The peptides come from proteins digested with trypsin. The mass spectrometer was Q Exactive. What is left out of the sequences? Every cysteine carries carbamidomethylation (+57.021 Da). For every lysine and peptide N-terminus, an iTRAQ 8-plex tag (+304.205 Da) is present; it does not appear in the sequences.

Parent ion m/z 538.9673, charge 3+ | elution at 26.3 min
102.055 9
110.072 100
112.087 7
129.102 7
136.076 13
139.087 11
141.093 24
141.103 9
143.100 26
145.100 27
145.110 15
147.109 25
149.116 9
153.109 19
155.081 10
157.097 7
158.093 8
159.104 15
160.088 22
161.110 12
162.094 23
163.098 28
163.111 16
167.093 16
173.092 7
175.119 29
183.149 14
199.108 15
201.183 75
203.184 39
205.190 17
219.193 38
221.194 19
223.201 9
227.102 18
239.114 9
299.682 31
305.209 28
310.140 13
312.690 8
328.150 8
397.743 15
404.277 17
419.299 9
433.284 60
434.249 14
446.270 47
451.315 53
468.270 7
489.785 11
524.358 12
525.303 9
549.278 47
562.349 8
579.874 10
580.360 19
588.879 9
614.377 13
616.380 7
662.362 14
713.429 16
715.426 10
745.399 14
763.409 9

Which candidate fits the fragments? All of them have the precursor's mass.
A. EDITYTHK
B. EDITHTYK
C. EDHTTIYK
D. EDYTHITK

Select B (EDITHTYK).

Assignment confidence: confident, 99%
Ions assigned: imm(E) 102.055; imm(H) 110.072; imm(Y) 136.076; cleaved tag 305.209; b1 434.249; y1 451.315; b2 549.278; y2 614.377; b3 662.362; y3 715.426; b4-H2O 745.399; b4 763.409